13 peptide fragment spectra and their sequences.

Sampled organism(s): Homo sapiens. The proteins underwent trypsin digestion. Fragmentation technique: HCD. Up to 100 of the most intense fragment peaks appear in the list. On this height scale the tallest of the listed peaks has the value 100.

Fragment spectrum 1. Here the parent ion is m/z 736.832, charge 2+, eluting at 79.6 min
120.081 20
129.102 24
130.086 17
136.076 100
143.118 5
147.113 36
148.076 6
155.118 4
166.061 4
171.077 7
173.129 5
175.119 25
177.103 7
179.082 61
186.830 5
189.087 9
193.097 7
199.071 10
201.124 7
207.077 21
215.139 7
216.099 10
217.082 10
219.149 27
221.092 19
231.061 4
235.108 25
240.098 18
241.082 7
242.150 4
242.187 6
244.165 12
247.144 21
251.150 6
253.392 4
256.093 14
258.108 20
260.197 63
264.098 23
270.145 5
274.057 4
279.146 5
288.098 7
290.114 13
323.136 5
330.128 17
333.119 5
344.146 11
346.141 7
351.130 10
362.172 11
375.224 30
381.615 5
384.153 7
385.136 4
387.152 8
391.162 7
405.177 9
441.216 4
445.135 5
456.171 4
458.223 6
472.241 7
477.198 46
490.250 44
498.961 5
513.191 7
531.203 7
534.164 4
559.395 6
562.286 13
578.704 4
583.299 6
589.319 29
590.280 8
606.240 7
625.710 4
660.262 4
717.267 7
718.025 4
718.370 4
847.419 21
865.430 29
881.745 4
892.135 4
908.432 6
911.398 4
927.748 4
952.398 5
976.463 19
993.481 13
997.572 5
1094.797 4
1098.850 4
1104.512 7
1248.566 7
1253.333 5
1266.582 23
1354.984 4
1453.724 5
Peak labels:
ion	m/z
y1 +K	147.113
y2 +L	260.197
y3 +D	375.224
y4 +D	490.250
y5 +V	589.319
y7 +EF	865.430
y8 +Q	993.481
y11 +GSE	1266.582
b1 +(+43.01)-Y	207.077
b2 +G	264.098
b3 +S	351.130
y1-H2O	129.102
y1-NH3	130.086
y2-H2O	242.187
y4-H2O	472.241
y6-H2O	718.370
y7-H2O	847.419
y8-NH3	976.463
y9-H2O	1104.512
y11-H2O	1248.566
b3-H2O	333.119
a1	179.082
a3	323.136
SE-CO internal	189.087
SE-H2O internal	199.071
SE internal	217.082
FV-CO internal	219.149
DD internal	231.061
EQ-H2O internal	240.098
FV internal	247.144
EQ internal	258.108
VDD internal	330.128
DDL internal	344.146
FVD internal	362.172
EQE internal	387.152
QEF internal	405.177
FVDD internal	477.198
F immonium	120.081
Y immonium	136.076
Sequences that fit:
  (+43.01)-YGSEQEFVDDLK, almost certain, 99%
Modifications: carbamylation on the N-terminus; Intensity explained: 67%; Protein: Uridylate-specific endoribonuclease (ENDOU, P21128); Protein positions: 253-264; Organism: Homo sapiens

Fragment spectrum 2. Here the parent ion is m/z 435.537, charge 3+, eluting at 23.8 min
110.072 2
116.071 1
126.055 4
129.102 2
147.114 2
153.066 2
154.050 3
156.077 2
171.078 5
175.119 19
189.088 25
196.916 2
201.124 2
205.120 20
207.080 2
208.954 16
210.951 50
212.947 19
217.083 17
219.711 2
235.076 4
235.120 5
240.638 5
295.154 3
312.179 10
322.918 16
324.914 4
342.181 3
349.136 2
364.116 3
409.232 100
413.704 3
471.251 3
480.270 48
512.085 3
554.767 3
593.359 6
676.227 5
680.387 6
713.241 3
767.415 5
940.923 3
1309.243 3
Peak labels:
ion	m/z
y1 +R	175.119
y2 +H	312.179
y3 +P	409.232
y3^2	205.120
y4 +A	480.270
y4^2	240.638
y5 +L	593.359
y6 +S	680.387
y7 +S	767.415
b2 +SE	217.083
b3 +M(+15.99)	364.116
y2-NH3	295.154
a2	189.088
SL internal	201.124
M(+15.99)S-CO internal	207.080
M(+15.99)S internal	235.076
PH internal	235.120
SSSS internal	349.136
H immonium	110.072
Sequences that fit:
  SEM(+15.99)SSSSLAPHR, almost certain, 99%
Modifications: oxidation on M3; Intensity explained: 64%; Protein: Polypeptide N-acetylgalactosaminyltransferase 5 (GALNT5, Q7Z7M9); Protein positions: 364-375; Organism: Homo sapiens

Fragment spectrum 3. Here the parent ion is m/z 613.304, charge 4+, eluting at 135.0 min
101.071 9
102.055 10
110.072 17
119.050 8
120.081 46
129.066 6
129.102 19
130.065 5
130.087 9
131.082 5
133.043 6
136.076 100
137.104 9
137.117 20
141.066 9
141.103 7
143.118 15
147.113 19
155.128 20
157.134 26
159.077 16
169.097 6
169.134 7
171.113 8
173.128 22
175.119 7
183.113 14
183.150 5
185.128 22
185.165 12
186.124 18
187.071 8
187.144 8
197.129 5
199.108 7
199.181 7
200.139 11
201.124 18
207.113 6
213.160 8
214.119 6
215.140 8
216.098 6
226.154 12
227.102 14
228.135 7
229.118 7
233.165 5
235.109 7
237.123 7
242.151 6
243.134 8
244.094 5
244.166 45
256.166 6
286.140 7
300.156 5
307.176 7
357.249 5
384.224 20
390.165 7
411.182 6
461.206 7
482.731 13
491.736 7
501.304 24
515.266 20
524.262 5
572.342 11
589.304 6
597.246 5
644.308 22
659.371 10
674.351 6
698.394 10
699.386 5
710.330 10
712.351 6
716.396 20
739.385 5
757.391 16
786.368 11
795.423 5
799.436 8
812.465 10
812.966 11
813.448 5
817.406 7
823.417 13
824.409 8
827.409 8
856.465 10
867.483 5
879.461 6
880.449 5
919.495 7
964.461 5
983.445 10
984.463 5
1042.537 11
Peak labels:
ion	m/z
y1 +K	147.113
y2 +P	244.166
y3 +L	357.249
y5 +GS	501.304
y6 +A	572.342
y7 +S	659.371
y8 +G	716.396
y9 +Y	879.461
b2 +GE	187.071
b3 +I	300.156
b5 +C(+57.02)H	597.246
b6 +L	710.330
b7 +L	823.417
b8 +C(+57.02)	983.445
b13^2	786.368
y1-H2O	129.102
y1-NH3	130.087
y2-H2O	226.154
y5-H2O^2	242.151
a2	159.077
a7	795.423
precursor^3	817.406
GSA internal	216.098
PEY internal	390.165
IC(+57.02)H internal	411.182
PEYA internal	461.206
IC(+57.02)HL internal	524.262
E immonium	102.055
H immonium	110.072
C(cam) immonium	133.043
Y immonium	136.076
Sequences that fit:
  GEIC(+57.02)HLLC(+57.02)KPEYAYGSAGSLPK, almost certain, 99%
Modifications: carbamidomethylation on C4 and carbamidomethylation on C8; Intensity explained: 38%; Protein: Peptidyl-prolyl cis-trans isomerase FKBP5 (FKBP5, Q13451); Protein positions: 100-121; Organism: Homo sapiens

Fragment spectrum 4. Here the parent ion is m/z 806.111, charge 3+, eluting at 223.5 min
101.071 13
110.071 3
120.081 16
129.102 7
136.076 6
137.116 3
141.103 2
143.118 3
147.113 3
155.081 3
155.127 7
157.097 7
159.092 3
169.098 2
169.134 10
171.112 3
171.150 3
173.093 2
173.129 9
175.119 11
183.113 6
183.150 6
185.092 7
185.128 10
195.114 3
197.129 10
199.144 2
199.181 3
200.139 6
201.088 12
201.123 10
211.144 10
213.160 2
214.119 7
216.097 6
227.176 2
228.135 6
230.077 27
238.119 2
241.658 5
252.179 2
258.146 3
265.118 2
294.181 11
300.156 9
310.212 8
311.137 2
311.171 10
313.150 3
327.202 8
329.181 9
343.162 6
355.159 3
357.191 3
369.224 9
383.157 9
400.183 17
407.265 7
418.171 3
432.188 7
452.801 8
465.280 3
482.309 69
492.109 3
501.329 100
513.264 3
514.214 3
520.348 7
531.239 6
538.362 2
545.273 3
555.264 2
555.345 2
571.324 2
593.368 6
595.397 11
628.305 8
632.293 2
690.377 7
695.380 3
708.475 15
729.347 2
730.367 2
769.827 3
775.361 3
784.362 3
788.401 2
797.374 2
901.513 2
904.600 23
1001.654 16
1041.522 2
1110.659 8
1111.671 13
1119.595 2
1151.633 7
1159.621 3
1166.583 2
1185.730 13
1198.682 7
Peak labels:
ion	m/z
y1 +R	175.119
y4 +PPL	482.309
y4^2	241.658
y5 +I	595.397
y6 +L	708.475
y8 +PV	904.600
y8^2	452.801
y9 +P	1001.654
y9^2	501.329
y11 +PS	1185.730
y11^2	593.368
b2 +DN	230.077
b3 +L	343.162
b4 +G	400.183
b5 +I	513.264
y4-NH3	465.280
b4-NH3	383.157
LG-CO internal	143.118
SP-CO internal	157.097
PV-CO internal	169.134
LG internal	171.112
IS-CO internal	173.129
IS-H2O internal	183.113
IP-CO internal	183.150
SP internal	185.092
PP internal	195.114
PV internal	197.129
LI-CO internal	199.181
NL-CO internal	200.139
IS internal	201.123
IP internal	211.144
VL internal	213.160
LI internal	227.176
NL internal	228.135
GIS internal	258.146
PPV internal	294.181
PVL internal	310.212
NLT-H2O internal	311.171
NLT internal	329.181
PPVL internal	407.265
PPVLI internal	520.348
Sequences that fit:
  DNLGISTDNLTSPSPPVLIPPLR, almost certain, 99%
Modifications: none; Intensity explained: 65%; Protein: Ral GTPase-activating protein subunit alpha-1 (RALGAPA1, Q6GYQ0); Protein positions: 1103-1125; Organism: Homo sapiens

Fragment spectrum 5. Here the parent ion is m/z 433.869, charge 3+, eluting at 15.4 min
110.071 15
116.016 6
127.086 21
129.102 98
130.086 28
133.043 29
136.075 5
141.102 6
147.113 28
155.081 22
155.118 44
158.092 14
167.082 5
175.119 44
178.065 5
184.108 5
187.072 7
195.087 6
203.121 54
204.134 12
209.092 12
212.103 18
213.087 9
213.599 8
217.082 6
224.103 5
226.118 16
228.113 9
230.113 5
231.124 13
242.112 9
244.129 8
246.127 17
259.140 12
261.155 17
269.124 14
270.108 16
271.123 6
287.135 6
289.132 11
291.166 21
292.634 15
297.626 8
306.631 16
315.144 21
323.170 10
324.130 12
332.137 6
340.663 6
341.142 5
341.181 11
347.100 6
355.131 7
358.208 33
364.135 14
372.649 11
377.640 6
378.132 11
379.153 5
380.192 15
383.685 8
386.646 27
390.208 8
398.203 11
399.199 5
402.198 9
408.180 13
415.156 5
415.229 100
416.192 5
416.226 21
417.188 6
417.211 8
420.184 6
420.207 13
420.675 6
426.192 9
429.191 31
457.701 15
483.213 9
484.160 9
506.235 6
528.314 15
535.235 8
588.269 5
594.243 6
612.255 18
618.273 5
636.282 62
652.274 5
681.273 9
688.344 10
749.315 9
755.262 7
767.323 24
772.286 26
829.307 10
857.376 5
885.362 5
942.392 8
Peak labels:
ion	m/z
y1 +K	147.113
y2 +N	261.155
y3 +P	358.208
y4 +G	415.229
y5 +I	528.314
y6 +C(+57.02)	688.344
y9^2 +HGE	506.235
b2 +C(+57.02)K	289.132
b3 +H	426.192
b3^2	213.599
b4 +G	483.213
b4^2	242.112
b5 +E	612.255
b5^2	306.631
b6 +C(+57.02)	772.286
b6^2	386.646
b7 +I	885.362
b8 +G	942.392
y1-H2O	129.102
y1-NH3	130.086
y2-NH3	244.129
y3-NH3	341.181
y8-NH3	857.376
y8-NH3^2	429.191
b2-H2O	271.123
b3-H2O	408.180
b5-H2O	594.243
b5-H2O^2	297.626
b6-NH3	755.262
b6-H2O^2	377.640
b6-NH3^2	378.132
a1	133.043
GPN internal	269.124
HGE internal	324.130
GEC(+57.02) internal	347.100
HGEC(+57.02) internal	484.160
H immonium	110.071
Sequences that fit:
  C(+57.02)KHGEC(+57.02)IGPNK, almost certain, 99%
Modifications: carbamidomethylation on C1 and carbamidomethylation on C6; Intensity explained: 46%; Protein: Nephronectin (NPNT, Q6UXI9); Protein positions: 64-74; Organism: Homo sapiens

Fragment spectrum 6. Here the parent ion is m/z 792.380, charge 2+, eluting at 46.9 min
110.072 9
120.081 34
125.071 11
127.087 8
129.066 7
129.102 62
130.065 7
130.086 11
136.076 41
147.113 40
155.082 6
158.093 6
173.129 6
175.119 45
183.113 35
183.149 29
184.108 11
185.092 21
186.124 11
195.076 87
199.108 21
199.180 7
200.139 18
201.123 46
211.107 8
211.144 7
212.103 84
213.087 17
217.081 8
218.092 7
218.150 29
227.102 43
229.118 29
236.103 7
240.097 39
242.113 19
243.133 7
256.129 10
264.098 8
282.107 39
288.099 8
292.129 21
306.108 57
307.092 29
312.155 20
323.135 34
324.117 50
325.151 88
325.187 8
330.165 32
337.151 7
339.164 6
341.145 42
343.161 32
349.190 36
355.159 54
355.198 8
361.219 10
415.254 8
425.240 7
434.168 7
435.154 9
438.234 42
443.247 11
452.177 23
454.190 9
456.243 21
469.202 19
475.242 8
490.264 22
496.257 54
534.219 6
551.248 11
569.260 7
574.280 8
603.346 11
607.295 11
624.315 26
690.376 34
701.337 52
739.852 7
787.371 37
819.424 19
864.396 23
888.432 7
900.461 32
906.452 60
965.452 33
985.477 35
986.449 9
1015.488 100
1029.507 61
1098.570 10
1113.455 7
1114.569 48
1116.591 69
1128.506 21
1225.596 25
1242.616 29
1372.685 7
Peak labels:
ion	m/z
y1 +K	147.113
y2 +A	218.150
y3 +M	349.190
y4 +F	496.257
y5 +Q	624.315
y6 +Y	787.371
y7 +L	900.461
y8 +D	1015.488
y9 +V	1114.569
y10 +Q	1242.616
b2 +NP	212.103
b3 +E	341.145
b4 +Q	469.202
y1-H2O	129.102
y1-NH3	130.086
y2-H2O	200.139
y2-NH3	201.123
y5-NH3	607.295
y10-NH3	1225.596
b2-NH3	195.076
b3-H2O	323.135
b3-NH3	324.117
b4-NH3	452.177
b5-NH3	551.248
a2	184.108
PEQ-H2O internal	337.151
QVD internal	343.161
PEQ internal	355.159
QVDL internal	456.243
F immonium	120.081
Y immonium	136.076
Sequences that fit:
  NPEQVDLYQFMAK with an M+1 precursor, highly likely, 90%
Modifications: none; Intensity explained: 46%; Protein: Methionine--tRNA ligase, cytoplasmic (MARS1, P56192); Protein positions: 542-554; Organism: Homo sapiens

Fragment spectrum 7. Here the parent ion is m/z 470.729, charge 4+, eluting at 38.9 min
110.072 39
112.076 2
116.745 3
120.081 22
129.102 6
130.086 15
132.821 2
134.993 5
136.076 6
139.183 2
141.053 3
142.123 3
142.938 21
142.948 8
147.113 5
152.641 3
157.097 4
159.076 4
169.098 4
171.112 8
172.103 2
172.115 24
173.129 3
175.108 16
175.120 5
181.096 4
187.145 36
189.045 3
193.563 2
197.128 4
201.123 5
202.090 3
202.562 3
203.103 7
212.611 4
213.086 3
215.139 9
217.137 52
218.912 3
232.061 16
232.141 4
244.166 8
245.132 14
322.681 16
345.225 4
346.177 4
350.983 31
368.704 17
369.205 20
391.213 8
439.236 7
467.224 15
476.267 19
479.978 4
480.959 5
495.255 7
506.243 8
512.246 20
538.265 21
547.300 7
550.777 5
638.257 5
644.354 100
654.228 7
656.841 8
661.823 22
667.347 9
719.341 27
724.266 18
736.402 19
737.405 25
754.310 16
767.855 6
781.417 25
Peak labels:
ion	m/z
y1 +R	175.120
y2 +G	232.141
y3 +L	345.225
y4 +M	476.267
y5 +A	547.300
y6 +P	644.354
y6^2	322.681
y7 +H	781.417
y7^2	391.213
y9^2 +AH	495.255
y12^2 +GFE	661.823
y13^2 +N(+0.98)	719.341
y14^2 +P	767.855
y14^3	512.246
b2 +ML	245.132
b3 +T	346.177
y10-H2O^2	550.777
a2	217.137
PA internal	169.098
LG internal	171.112
LT-CO internal	187.145
LT-H2O internal	197.128
PN(+0.98) internal	213.086
LT internal	215.139
H immonium	110.072
F immonium	120.081
Sequences that fit:
  MLTPN(+0.98)GFEAHHPAMLGR, almost certain, 99%
Modifications: deamidation on N5; Intensity explained: 52%; Protein: Hepatocyte nuclear factor 6 (ONECUT1, Q9UBC0); Protein positions: 212-228; Organism: Homo sapiens

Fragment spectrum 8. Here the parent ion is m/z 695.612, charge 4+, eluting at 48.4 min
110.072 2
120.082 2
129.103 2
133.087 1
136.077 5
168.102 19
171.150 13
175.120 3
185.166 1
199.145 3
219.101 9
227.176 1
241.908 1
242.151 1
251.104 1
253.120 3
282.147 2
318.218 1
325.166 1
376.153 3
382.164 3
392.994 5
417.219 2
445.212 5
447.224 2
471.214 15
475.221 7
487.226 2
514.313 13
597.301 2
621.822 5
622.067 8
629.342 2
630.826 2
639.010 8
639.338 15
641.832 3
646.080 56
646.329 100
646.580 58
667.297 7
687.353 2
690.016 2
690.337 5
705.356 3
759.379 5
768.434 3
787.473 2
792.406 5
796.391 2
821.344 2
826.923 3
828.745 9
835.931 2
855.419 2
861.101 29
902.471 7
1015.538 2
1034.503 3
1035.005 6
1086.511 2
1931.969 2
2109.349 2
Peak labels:
ion	m/z
y1 +R	175.120
y4 +PNK	514.313
y5 +D	629.342
y6 +Y	792.406
y16^3	639.010
y17^2 +D	1015.538
y20^3 +LDE	796.391
y21^3 +P	828.745
y22^3 +P	861.101
y22^4	646.080
b2 +VV	199.145
b12-H2O^2	630.826
a2	171.150
H immonium	110.072
Y immonium	136.077
y22^4 iso1	646.329
y22^4 iso2	646.580
Sequences that fit:
  VVPPLDEDGRSLLSQMLHYDPNKR, highly likely, 90%
Modifications: none; Intensity explained: 64%; Protein: Cyclin-dependent kinase 2 (CDK2, P24941); Protein positions: 251-274; Organism: Homo sapiens

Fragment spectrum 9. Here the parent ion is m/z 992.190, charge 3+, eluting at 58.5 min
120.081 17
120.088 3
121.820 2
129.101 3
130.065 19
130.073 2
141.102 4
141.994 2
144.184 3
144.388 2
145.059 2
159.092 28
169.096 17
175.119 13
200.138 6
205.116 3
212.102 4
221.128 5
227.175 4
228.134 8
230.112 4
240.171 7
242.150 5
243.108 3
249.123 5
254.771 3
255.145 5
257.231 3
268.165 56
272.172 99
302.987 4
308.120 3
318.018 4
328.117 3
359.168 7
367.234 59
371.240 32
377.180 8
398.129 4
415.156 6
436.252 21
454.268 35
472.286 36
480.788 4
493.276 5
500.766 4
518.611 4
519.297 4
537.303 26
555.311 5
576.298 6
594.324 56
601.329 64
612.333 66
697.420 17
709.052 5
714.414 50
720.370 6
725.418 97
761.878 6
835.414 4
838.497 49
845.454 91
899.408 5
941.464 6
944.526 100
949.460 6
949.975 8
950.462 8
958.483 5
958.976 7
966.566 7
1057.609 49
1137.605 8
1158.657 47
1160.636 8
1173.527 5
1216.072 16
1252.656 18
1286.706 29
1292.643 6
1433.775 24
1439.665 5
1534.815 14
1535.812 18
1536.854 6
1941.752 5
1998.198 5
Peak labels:
ion	m/z
y1 +R	175.119
y2 +P	272.172
y3 +V	371.240
y4 +T	472.286
y5 +E	601.329
y6 +L	714.414
y7 +M	845.454
y8 +V	944.526
y9 +L	1057.609
y10 +T	1158.657
y11 +Q	1286.706
y12 +F	1433.775
y13 +T	1534.815
y2-NH3	255.145
y4-NH3^2	228.134
a3	242.150
QT-H2O internal	212.102
TF-CO internal	221.128
LI internal	227.175
QT internal	230.112
QN internal	243.108
TF internal	249.123
TFQ-H2O internal	359.168
TFQ internal	377.180
QNGD internal	415.156
F immonium	120.081
W immonium	159.092
y13 iso1	1535.812
Sequences that fit:
  (+42.01)-AGVVSTGLIQNGDWTFQTLVMLETVPR, almost certain, 99%
Modifications: acetylation on the N-terminus; Intensity explained: 50%

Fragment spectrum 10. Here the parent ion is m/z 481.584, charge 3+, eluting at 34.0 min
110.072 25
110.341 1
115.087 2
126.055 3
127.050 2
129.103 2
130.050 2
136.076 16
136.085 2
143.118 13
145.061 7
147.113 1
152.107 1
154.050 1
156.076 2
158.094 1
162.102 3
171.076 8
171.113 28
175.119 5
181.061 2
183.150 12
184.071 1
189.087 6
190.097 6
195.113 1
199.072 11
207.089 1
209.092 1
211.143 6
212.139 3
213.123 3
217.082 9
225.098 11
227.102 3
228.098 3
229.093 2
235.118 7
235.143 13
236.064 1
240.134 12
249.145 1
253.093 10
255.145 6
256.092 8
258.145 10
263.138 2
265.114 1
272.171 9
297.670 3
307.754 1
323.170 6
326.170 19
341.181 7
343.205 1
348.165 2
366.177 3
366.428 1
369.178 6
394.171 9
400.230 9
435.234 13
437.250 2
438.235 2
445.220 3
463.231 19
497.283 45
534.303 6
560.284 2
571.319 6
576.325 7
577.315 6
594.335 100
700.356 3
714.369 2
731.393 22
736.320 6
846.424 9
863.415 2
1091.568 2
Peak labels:
ion	m/z
y1 +R	175.119
y2 +P	272.171
y3 +A	343.205
y4 +G	400.230
y5 +P	497.283
y5^2	249.145
y6 +P	594.335
y6^2	297.670
y7 +H	731.393
y8 +N(+0.98)	846.424
b2 +LG	171.113
b3 +S	258.145
y1-NH3	158.094
y2-NH3	255.145
y6-NH3	577.315
y7-NH3	714.369
b3-H2O	240.134
b4-H2O	369.178
a2	143.118
GS-H2O internal	127.050
GS internal	145.061
PL-CO internal	183.150
SE-CO internal	189.087
PP internal	195.113
SE-H2O internal	199.072
EP-H2O internal	209.092
PL internal	211.143
SE internal	217.082
N(+0.98)H-CO internal	225.098
EP internal	227.102
HP internal	235.118
N(+0.98)H internal	253.093
PPGA internal	323.170
PLN(+0.98) internal	326.170
LN(+0.98)H internal	366.177
PLN(+0.98)H internal	463.231
PLN(+0.98)HP internal	560.284
H immonium	110.072
Sequences that fit:
  LGSEPLN(+0.98)HPPGAPR, almost certain, 99%
Modifications: deamidation on N7; Intensity explained: 73%; Protein: Nesprin-4 (SYNE4, Q8N205); Protein positions: 11-24; Organism: Homo sapiens

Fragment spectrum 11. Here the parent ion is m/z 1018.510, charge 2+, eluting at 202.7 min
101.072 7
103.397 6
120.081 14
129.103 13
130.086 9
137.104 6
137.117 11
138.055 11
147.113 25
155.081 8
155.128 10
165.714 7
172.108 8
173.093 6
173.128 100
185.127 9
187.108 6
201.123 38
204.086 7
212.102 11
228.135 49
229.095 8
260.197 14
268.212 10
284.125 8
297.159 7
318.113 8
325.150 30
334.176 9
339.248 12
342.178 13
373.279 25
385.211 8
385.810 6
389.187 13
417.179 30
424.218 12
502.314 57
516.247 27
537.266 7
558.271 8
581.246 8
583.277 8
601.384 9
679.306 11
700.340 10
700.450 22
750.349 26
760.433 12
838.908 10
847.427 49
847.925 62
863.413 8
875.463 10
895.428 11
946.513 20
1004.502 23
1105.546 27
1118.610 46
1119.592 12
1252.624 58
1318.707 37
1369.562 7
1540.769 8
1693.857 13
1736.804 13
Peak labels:
ion	m/z
y1 +K	147.113
y2 +L	260.197
y3 +L	373.279
y6 +C(+57.02)NI	760.433
y7 +D	875.463
y8 +E	1004.502
y9 +T	1105.546
y10 +F	1252.624
y15	1693.857
y15^2	847.427
b2 +LN	228.135
b3 +N	342.178
b6 +PGS	583.277
y1-H2O	129.103
y1-NH3	130.086
y15-NH3^2	838.908
y16-H2O^2	895.428
b3-NH3	325.150
F immonium	120.081
y15^2 iso1	847.925
Sequences that fit:
  LNNPGSTVFTEDC(+57.02)NILLK with an M+1 precursor, highly likely, 90%
Modifications: carbamidomethylation on C13; Intensity explained: 40%; Protein: DNA (cytosine-5)-methyltransferase 1 (DNMT1, P26358); Protein positions: 1179-1196; Organism: Homo sapiens

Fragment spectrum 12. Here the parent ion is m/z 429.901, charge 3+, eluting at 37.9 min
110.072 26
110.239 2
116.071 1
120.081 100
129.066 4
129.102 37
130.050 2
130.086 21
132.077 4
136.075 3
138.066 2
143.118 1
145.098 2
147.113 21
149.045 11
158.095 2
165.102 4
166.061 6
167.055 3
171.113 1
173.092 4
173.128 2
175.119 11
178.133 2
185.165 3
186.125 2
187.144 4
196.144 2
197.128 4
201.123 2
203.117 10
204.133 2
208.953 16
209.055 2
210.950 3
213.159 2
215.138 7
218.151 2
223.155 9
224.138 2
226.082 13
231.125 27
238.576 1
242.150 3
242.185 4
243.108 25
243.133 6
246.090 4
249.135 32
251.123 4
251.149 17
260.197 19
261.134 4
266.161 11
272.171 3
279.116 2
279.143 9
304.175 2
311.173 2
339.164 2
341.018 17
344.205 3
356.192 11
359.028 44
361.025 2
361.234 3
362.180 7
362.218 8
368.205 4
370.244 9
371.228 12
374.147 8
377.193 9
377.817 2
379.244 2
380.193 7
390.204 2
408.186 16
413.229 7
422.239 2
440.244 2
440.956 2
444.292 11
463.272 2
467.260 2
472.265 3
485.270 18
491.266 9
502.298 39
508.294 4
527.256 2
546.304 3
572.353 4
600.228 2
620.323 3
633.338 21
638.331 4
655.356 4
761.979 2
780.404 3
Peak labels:
ion	m/z
y1 +K	147.113
y2 +L	260.197
y4 +NQ	502.298
y5 +M	633.338
y6 +F	780.404
b2 +KH	266.161
b3 +L	379.244
b5 +EF	655.356
y1-H2O	129.102
y1-NH3	130.086
y2-H2O	242.185
y3-H2O	370.244
y3-NH3	371.228
y4-NH3	485.270
b2-NH3	249.135
b3-H2O	361.234
b3-NH3	362.218
b4-NH3	491.266
b5-NH3	638.331
LE-CO internal	215.138
HL-CO internal	223.155
QL internal	242.150
NQ internal	243.108
LE internal	243.133
MN internal	246.090
FM-CO internal	251.123
HL internal	251.149
FM internal	279.116
NQL internal	356.192
HLE-H2O internal	362.180
MNQ internal	374.147
HLE internal	380.193
LEF internal	390.204
H immonium	110.072
F immonium	120.081
Sequences that fit:
  KHLEFMNQLK, almost certain, 99%
Modifications: none; Intensity explained: 61%; Protein: Kinesin light chain 1 (KLC1, Q07866); Protein positions: 146-155; Organism: Homo sapiens

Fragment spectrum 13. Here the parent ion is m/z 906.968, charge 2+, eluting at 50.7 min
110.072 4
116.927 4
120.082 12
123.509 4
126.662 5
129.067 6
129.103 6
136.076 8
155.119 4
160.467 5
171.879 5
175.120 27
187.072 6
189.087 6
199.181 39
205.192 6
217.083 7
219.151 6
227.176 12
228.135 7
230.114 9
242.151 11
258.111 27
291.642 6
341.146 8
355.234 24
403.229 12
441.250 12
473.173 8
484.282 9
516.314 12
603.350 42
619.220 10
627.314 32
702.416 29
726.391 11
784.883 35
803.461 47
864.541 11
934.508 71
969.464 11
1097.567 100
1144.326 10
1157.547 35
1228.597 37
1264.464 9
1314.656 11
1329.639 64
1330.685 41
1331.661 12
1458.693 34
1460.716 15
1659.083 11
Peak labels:
ion	m/z
y1 +R	175.120
y3 +ID	403.229
y4 +I	516.314
y5 +S	603.350
y6 +V	702.416
y7 +T	803.461
y8 +M	934.508
y9 +Y	1097.567
y10 +M	1228.597
y11 +T	1329.639
y12 +E	1458.693
b2 +LL	227.176
b3 +Q	355.234
b4 +E	484.282
y13-H2O^2	784.883
a2	199.181
QE-CO internal	230.114
LQ internal	242.151
QE internal	258.111
Y immonium	136.076
Sequences that fit:
  LLQETMYMTVSIIDR, almost certain, 99%
Modifications: none; Intensity explained: 65%; Protein: G2/mitotic-specific cyclin-B1 (CCNB1, P14635); Protein positions: 218-232; Organism: Homo sapiens
Likely co-fragmented peptide: TDADSESDNSDNNTIFVQGLGEGVSTDQVGEFFK/4 at m/z 906.41, with b2 217.083, y3 441.250, b6 619.220, y5 627.314, y8 969.464, y10 1157.547